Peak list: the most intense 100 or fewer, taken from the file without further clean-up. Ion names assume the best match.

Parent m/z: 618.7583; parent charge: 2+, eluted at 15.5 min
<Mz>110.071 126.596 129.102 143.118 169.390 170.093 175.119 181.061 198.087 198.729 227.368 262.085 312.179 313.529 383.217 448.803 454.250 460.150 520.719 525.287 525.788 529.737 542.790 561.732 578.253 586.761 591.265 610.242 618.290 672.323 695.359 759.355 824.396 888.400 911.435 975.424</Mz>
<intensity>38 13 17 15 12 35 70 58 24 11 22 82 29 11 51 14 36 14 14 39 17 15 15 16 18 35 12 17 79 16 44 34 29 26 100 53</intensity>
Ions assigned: 175.12 y1 +R, 312.18 y2 +H, 383.22 y3 +A, 454.25 y4 +A, 525.29 y5 +A, 672.32 y6 +M[Oxidation], 759.36 y7 +S, 888.40 y8 +E, 975.42 y9 +S, 561.73 y10 2+ +M[Oxidation], 262.09 b2 +NM[Oxidation], 695.36 y7-CH4SO, 824.40 y8-CH4SO, 911.44 y9-CH4SO, 529.74 y10-CH4SO 2+, 198.09 b2-CH4SO, 460.15 b4-H2O, 586.76 parent-CH4SO 2+, 610.24 parent-NH3 2+, 110.07 imm(H)
Peptide call: NM[Oxidation]SESM[Oxidation]AAAHR 0.99
PTMs: oxidation on M2 and oxidation on M6 | Molecular formula: C46H77N17O19S2 | Calculated mass: 1235.5023 Da | Matched intensity: 68% | Backbone bonds with an ion: 10 of 10 | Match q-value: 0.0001 | Protein's organism: Homo sapiens | Order not fixed by the main ion series: none

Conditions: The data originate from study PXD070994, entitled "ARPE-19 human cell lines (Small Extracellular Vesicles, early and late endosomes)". The sample derives from Homo sapiens. Conditions of this sample: strain: ARPE-19; material: small extracellular vesicles. Proteins were proteolysed with trypsin. What were the spectra measured on? Q Exactive HF.